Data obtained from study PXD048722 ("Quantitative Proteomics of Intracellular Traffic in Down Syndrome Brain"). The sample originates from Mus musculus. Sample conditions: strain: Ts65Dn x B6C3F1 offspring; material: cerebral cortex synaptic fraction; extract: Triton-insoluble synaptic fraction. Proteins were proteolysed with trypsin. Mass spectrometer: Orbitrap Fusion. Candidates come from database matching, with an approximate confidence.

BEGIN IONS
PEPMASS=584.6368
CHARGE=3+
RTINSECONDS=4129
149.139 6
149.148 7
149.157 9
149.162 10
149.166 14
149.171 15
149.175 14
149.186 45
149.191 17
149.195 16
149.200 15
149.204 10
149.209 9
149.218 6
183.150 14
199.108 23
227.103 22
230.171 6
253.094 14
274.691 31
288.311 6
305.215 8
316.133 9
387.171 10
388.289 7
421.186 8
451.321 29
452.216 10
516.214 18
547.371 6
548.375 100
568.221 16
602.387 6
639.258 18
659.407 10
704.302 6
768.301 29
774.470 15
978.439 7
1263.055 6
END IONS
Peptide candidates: {"DHPAM(ox)AEPLPEPK(tmtpro)": "99%"}
Modifications: oxidation on M5 and a TMTpro tag on K13
Molecular formula: C71[13C]7H123N17[15N]2O24S
Mass error: +0.1 ppm
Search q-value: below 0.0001
Protein match: Ras/Rap GTPase-activating protein SynGAP (Syngap1, F6SEU4)
Organism: Mus musculus
Observed mass: 1750.889 Da
Order not fixed by the main ion series: D1-H2, P3-A4, P8-L9, P10-E11
Peak assignments:
451.321: y1 +K(tmtpro)
548.375: y2 +P
274.691: y2(2+)
774.470: y4 +PE
253.094: b2 +DH
421.186: b4 +PA
568.221: b5 +M(ox)
639.258: b6 +A
768.301: b7 +E
978.439: b9 +PL
659.407: y3-H2O
704.302: b7-CH4SO
199.108: int(EP-CO)
227.103: int(EP)
316.133: int(PAM(ox))
387.171: int(PAM(ox)A)
516.214: int(PAM(ox)AE)
305.215: intact tag